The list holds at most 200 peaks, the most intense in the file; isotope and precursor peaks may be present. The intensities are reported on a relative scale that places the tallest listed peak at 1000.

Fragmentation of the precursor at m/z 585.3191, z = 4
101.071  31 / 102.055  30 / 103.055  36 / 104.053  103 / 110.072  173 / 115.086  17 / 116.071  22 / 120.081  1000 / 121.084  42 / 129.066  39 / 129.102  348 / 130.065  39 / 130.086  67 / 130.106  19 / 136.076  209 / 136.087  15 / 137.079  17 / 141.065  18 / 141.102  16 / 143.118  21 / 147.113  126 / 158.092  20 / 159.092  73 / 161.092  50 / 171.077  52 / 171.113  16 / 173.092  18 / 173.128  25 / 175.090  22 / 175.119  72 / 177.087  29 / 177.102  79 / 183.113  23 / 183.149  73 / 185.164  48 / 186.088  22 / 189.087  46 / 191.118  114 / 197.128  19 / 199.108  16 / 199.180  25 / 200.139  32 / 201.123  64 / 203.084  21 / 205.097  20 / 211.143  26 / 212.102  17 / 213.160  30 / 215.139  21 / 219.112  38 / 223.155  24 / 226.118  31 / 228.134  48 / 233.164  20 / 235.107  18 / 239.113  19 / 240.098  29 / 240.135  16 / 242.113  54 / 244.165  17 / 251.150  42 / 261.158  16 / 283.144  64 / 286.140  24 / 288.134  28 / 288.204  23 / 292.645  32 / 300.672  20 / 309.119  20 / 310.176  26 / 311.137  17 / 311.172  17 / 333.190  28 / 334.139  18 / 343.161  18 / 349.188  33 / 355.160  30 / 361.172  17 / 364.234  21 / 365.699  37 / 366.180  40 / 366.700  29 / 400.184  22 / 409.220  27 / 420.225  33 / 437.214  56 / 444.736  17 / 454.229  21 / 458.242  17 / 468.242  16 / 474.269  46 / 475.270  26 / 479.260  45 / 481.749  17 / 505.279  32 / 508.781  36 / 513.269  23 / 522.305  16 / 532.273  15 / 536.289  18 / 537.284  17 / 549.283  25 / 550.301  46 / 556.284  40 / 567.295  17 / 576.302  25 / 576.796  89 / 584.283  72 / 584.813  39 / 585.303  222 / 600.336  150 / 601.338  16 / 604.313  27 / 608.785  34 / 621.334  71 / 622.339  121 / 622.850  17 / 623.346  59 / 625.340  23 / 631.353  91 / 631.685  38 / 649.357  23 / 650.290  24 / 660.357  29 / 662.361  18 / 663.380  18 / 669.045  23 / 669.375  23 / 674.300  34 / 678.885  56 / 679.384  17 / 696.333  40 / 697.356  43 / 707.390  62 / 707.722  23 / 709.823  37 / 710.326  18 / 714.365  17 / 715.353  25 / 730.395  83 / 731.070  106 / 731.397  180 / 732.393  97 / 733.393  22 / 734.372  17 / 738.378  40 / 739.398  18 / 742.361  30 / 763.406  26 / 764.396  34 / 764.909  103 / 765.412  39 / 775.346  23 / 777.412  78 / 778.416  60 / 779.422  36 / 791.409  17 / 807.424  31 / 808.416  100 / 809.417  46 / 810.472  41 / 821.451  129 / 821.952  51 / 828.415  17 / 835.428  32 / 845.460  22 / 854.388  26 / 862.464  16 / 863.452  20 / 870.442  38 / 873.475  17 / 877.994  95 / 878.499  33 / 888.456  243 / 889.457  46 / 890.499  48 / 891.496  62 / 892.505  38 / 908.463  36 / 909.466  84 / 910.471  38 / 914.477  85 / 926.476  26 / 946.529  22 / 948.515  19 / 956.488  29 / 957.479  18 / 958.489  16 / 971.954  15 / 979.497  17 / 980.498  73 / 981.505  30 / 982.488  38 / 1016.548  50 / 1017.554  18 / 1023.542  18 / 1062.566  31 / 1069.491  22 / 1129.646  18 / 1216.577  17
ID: FADIHIIGDINIKPNKESWK, probability 99%
Molecular formula: C108H168N28O30 | Monoisotopic mass: 2337.2481 Da | Mass error: -0.4 ppm | Share of listed intensity explained: 46% | Bond coverage: 16 of 19 | Source protein: Solute carrier family 12 member 1 (Slc12a1, P55014) | Species: Mus musculus | Measured neutral mass: 2337.247 Da
Peak identities: 102.055 (immonium E), 110.072 (immonium H), 120.081 (immonium F), 121.084 (immonium F isotope), 129.102 (y1-H2O), 130.086 (y1-NH3), 130.106 (y1-H2O isotope), 143.118 (internal IG-CO), 147.113 (y1), 159.092 (immonium W), 171.113 (internal IG), 191.118 (a2), 200.139 (internal IN-CO), 212.102 (internal PN), 219.112 (b2), 223.155 (internal IH-CO), 228.134 (internal IN), 251.150 (internal IH), 286.140 (internal IGD), 292.645 (b5²⁺), 333.190 (y2), 334.139 (b3), 343.161 (internal DIN), 349.188 (b6²⁺), 364.234 (internal IHI), 366.180 (internal DIH), 400.184 (internal GDIN), 420.225 (y3), 437.214 (internal ADIH), 444.736 (y7²⁺), 479.260 (internal DIHI), 508.781 (y8²⁺), 622.339 (y10²⁺), 631.353 (y16³⁺), 631.685 (y16³⁺ isotope), 669.045 (y17³⁺), 669.375 (a6), 678.885 (y11²⁺), 679.384 (y11²⁺ isotope), 697.356 (b6), 707.390 (y18³⁺), 707.722 (y18³⁺ isotope), 731.070 (y19³⁺), 731.397 (b19³⁺), 764.909 (y13²⁺), 765.412 (y13²⁺ isotope), 791.409 (y6), 821.451 (y14²⁺), 821.952 (y14²⁺ isotope), 870.442 (y7-H2O), 877.994 (y15²⁺), 878.499 (y15²⁺ isotope), 888.456 (y7), 889.457 (y7 isotope), 946.529 (y16²⁺), 982.488 (b9), 1016.548 (y8), 1017.554 (y8 isotope), 1129.646 (y9)
Probably mixed in: KGVYLTDIMPQGVAMK (3+, m/z 584.31): 505.279 (y5), 730.395 (y7), 777.412 (b7), 890.499 (b8)

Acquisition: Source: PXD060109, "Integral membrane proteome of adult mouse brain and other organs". Species: Mus musculus. Sample details: genotype: wild type; material: kidney; extract: integral membrane fraction (carbonate-extracted); time: adult. The protein sample was treated with trypsin for digestion.